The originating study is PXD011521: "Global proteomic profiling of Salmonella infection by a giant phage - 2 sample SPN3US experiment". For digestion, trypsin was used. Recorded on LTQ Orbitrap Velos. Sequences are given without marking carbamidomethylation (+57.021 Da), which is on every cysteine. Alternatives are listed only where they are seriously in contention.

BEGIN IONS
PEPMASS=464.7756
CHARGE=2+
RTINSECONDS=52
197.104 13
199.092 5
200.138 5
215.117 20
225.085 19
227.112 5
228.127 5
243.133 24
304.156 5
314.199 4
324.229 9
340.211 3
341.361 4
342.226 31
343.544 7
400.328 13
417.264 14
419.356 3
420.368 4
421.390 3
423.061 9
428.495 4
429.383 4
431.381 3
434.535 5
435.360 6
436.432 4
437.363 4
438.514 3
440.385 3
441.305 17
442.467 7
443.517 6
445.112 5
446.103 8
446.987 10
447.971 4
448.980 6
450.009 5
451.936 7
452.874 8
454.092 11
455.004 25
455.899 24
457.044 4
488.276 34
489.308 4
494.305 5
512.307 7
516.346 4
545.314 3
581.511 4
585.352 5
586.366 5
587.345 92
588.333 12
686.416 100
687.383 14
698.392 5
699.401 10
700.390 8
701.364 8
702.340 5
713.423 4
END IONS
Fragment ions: y2 304.16 | y4 488.28 | y5 587.35 | y6 686.42 | b2 243.13 | b5 512.31 | b5-H2O 494.31 | a3 314.20
Call: [Acetyl]-SIVVAIER
Reliability: 75%